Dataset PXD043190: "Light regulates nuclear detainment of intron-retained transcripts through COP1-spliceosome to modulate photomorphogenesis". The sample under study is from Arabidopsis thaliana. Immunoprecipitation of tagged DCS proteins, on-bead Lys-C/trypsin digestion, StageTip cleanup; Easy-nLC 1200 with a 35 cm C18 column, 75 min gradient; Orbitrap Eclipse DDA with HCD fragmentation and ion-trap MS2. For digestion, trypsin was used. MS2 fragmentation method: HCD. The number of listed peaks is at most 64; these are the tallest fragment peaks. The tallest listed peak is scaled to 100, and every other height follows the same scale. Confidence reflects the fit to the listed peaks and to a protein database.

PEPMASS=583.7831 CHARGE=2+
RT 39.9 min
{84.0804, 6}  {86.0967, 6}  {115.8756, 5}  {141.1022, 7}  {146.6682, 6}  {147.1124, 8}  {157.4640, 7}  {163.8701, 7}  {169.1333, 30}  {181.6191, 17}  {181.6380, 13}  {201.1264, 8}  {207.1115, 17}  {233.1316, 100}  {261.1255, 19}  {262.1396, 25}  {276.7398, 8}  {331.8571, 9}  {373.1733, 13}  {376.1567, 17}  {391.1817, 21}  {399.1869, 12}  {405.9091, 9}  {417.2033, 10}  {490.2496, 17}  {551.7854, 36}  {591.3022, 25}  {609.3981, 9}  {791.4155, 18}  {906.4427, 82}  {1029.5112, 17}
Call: M[Oxidation]IDSLTVEDK
Confidence in the match: 0.99
Alternative assignments: none close
Mods: oxidation on M1
Molecular formula: C48H83N11O20S
Monoisotopic mass: 1165.5537 Da
Precursor error: -1.7 ppm
Intensity explained: 69%
Backbone bonds with an ion: 7 of 9
Neutral mass: 1165.552 Da
Order taken from the database: M1-I2, S4-L5
Matched peaks:
ion	m/z
immonium K-NH3	84.0804
immonium L/I	86.0967
y1	147.1124
a2	233.1316
b2	261.1255
y2	262.1396
y3-H2O	373.1733
b3	376.1567
y3	391.1817
b4-CH4SO	399.1869
y4	490.2496
prec-CH4SO 2+	551.7854
y5	591.3022
y7	791.4155
y8	906.4427